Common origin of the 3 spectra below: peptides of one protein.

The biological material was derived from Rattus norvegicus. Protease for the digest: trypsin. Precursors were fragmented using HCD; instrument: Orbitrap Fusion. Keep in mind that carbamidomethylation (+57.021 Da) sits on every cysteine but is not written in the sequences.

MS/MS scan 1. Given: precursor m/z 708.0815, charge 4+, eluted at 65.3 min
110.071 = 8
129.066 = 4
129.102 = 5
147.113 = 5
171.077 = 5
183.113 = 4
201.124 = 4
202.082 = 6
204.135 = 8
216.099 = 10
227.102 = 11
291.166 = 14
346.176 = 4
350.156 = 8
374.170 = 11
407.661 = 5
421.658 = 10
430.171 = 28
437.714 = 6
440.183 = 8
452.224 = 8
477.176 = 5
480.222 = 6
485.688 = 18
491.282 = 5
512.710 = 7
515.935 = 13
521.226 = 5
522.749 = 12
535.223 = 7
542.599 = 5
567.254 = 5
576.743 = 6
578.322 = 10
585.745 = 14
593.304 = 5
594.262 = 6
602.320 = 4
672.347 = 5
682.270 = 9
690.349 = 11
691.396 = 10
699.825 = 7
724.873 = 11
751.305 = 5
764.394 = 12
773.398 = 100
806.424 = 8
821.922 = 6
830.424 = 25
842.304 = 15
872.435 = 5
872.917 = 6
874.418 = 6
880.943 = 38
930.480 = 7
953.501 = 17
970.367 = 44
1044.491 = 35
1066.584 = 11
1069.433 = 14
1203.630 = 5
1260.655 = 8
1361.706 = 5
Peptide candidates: {"SNIHDDCQVTNPSTGHLFDLSSLSGK": "very strong"}
Peak identities:
110.071 = 8 "H immonium"
129.066 = 4 "unassigned"
129.102 = 5 "y1-H2O"
147.113 = 5 "y1"
171.077 = 5 "unassigned"
183.113 = 4 "int. VT-H2O"
201.124 = 4 "int. VT"
202.082 = 6 "b2"
204.135 = 8 "y2"
216.099 = 10 "int. TN"
227.102 = 11 "unassigned"
291.166 = 14 "y3"
346.176 = 4 "unassigned"
350.156 = 8 "unassigned"
374.170 = 11 "unassigned"
407.661 = 5 "unassigned"
421.658 = 10 "b7^2"
430.171 = 28 "unassigned"
437.714 = 6 "unassigned"
440.183 = 8 "unassigned"
452.224 = 8 "b4"
477.176 = 5 "b8-NH3^2"
480.222 = 6 "int. NIHD"
485.688 = 18 "b8^2"
491.282 = 5 "y5"
512.710 = 7 "unassigned"
515.935 = 13 "y15^3"
521.226 = 5 "unassigned"
522.749 = 12 "unassigned"
535.223 = 7 "b9^2"
542.599 = 5 "unassigned"
567.254 = 5 "b5"
576.743 = 6 "b10-H2O^2"
578.322 = 10 "unassigned"
585.745 = 14 "b10^2"
593.304 = 5 "int. PSTGHL"
594.262 = 6 "unassigned"
602.320 = 4 "y11^2"
672.347 = 5 "y13-H2O^2"
682.270 = 9 "unassigned"
690.349 = 11 "unassigned"
691.396 = 10 "y7"
699.825 = 7 "unassigned"
724.873 = 11 "y14^2"
751.305 = 5 "unassigned"
764.394 = 12 "y15-H2O^2"
773.398 = 100 "y15^2"
806.424 = 8 "y8"
821.922 = 6 "unassigned"
830.424 = 25 "y16^2"
842.304 = 15 "b7"
872.435 = 5 "y17-NH3^2"
872.917 = 6 "unassigned"
874.418 = 6 "unassigned"
880.943 = 38 "y17^2"
930.480 = 7 "y18^2"
953.501 = 17 "y9"
970.367 = 44 "b8"
1044.491 = 35 "unassigned"
1066.584 = 11 "y10"
1069.433 = 14 "b9"
1203.630 = 5 "y11"
1260.655 = 8 "y12"
1361.706 = 5 "y13"

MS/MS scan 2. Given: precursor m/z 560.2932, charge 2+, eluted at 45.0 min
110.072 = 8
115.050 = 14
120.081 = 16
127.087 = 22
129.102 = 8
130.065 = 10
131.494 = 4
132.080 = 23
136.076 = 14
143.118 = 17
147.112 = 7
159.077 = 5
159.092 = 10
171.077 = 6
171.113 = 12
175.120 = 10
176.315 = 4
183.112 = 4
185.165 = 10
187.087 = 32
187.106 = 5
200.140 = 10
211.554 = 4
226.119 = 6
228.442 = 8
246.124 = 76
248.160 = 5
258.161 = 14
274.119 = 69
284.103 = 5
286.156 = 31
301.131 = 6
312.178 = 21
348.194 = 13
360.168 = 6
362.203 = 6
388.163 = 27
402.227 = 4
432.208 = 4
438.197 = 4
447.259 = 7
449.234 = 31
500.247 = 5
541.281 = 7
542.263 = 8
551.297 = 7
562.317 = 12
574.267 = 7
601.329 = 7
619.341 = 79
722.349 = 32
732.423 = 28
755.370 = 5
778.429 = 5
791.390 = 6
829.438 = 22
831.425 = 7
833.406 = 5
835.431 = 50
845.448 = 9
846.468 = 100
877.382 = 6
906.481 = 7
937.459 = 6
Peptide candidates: {"SWNLGLSNTK": "very strong"}
Peak identities:
110.072 = 8 "unassigned"
115.050 = 14 "unassigned"
120.081 = 16 "unassigned"
127.087 = 22 "unassigned"
129.102 = 8 "y1-H2O"
130.065 = 10 "unassigned"
131.494 = 4 "unassigned"
132.080 = 23 "unassigned"
136.076 = 14 "unassigned"
143.118 = 17 "int. LG-CO"
147.112 = 7 "y1"
159.077 = 5 "unassigned"
159.092 = 10 "W immonium"
171.077 = 6 "unassigned"
171.113 = 12 "int. LG"
175.120 = 10 "unassigned"
176.315 = 4 "unassigned"
183.112 = 4 "unassigned"
185.165 = 10 "unassigned"
187.087 = 32 "unassigned"
187.106 = 5 "unassigned"
200.140 = 10 "unassigned"
211.554 = 4 "unassigned"
226.119 = 6 "unassigned"
228.442 = 8 "unassigned"
246.124 = 76 "a2"
248.160 = 5 "y2"
258.161 = 14 "unassigned"
274.119 = 69 "b2"
284.103 = 5 "unassigned"
286.156 = 31 "unassigned"
301.131 = 6 "int. WN"
312.178 = 21 "unassigned"
348.194 = 13 "unassigned"
360.168 = 6 "a3"
362.203 = 6 "y3"
388.163 = 27 "b3"
402.227 = 4 "unassigned"
432.208 = 4 "y4-NH3"
438.197 = 4 "unassigned"
447.259 = 7 "unassigned"
449.234 = 31 "y4"
500.247 = 5 "unassigned"
541.281 = 7 "unassigned"
542.263 = 8 "unassigned"
551.297 = 7 "unassigned"
562.317 = 12 "y5"
574.267 = 7 "unassigned"
601.329 = 7 "y6-H2O"
619.341 = 79 "y6"
722.349 = 32 "unassigned"
732.423 = 28 "y7"
755.370 = 5 "unassigned"
778.429 = 5 "unassigned"
791.390 = 6 "unassigned"
829.438 = 22 "y8-NH3"
831.425 = 7 "unassigned"
833.406 = 5 "unassigned"
835.431 = 50 "unassigned"
845.448 = 9 "unassigned"
846.468 = 100 "y8"
877.382 = 6 "unassigned"
906.481 = 7 "unassigned"
937.459 = 6 "unassigned"

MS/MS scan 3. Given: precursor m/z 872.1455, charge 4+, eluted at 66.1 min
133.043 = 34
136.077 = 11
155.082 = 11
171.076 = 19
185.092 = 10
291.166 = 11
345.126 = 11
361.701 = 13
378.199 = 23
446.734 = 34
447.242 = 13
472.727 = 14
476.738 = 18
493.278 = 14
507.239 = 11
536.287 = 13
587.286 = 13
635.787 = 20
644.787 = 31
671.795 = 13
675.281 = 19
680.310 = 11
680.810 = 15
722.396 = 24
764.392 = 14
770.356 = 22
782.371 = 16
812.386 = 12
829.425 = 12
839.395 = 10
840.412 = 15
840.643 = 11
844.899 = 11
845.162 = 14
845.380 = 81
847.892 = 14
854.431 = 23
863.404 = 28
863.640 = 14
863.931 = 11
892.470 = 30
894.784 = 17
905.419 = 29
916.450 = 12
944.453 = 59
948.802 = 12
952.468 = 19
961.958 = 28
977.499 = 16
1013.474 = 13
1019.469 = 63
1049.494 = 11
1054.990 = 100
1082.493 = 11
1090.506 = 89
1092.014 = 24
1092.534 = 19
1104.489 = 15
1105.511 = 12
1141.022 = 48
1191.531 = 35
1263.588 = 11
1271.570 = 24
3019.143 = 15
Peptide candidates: {"DAHTYSIGVCTTAADLDQEGCKDGGVCLLSGSK": "very strong"}
Peak identities:
133.043 = 34 "C(cam) immonium"
136.077 = 11 "Y immonium"
155.082 = 11 "unassigned"
171.076 = 19 "unassigned"
185.092 = 10 "unassigned"
291.166 = 11 "y3"
345.126 = 11 "unassigned"
361.701 = 13 "unassigned"
378.199 = 23 "y4"
446.734 = 34 "unassigned"
447.242 = 13 "unassigned"
472.727 = 14 "b9^2"
476.738 = 18 "unassigned"
493.278 = 14 "unassigned"
507.239 = 11 "unassigned"
536.287 = 13 "unassigned"
587.286 = 13 "unassigned"
635.787 = 20 "unassigned"
644.787 = 31 "b12-H2O^2"
671.795 = 13 "unassigned"
675.281 = 19 "b6"
680.310 = 11 "b13-H2O^2"
680.810 = 15 "b13-H2O^2 M+1"
722.396 = 24 "unassigned"
764.392 = 14 "y7"
770.356 = 22 "b7-H2O"
782.371 = 16 "unassigned"
812.386 = 12 "unassigned"
829.425 = 12 "unassigned"
839.395 = 10 "y16-NH3^2"
840.412 = 15 "unassigned"
840.643 = 11 "unassigned"
844.899 = 11 "unassigned"
845.162 = 14 "unassigned"
845.380 = 81 "b8"
847.892 = 14 "y16^2"
854.431 = 23 "unassigned"
863.404 = 28 "unassigned"
863.640 = 14 "unassigned"
863.931 = 11 "unassigned"
892.470 = 30 "unassigned"
894.784 = 17 "unassigned"
905.419 = 29 "y17^2"
916.450 = 12 "a9"
944.453 = 59 "b9"
948.802 = 12 "unassigned"
952.468 = 19 "unassigned"
961.958 = 28 "y18^2"
977.499 = 16 "y10"
1013.474 = 13 "unassigned"
1019.469 = 63 "y19^2"
1049.494 = 11 "unassigned"
1054.990 = 100 "y20^2"
1082.493 = 11 "unassigned"
1090.506 = 89 "y21^2"
1092.014 = 24 "unassigned"
1092.534 = 19 "y11"
1104.489 = 15 "b10"
1105.511 = 12 "unassigned"
1141.022 = 48 "y22^2"
1191.531 = 35 "y23^2"
1263.588 = 11 "unassigned"
1271.570 = 24 "y24^2"
3019.143 = 15 "unassigned"

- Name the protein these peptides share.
  Cation-independent mannose-6-phosphate receptor (Igf2r, G3V824).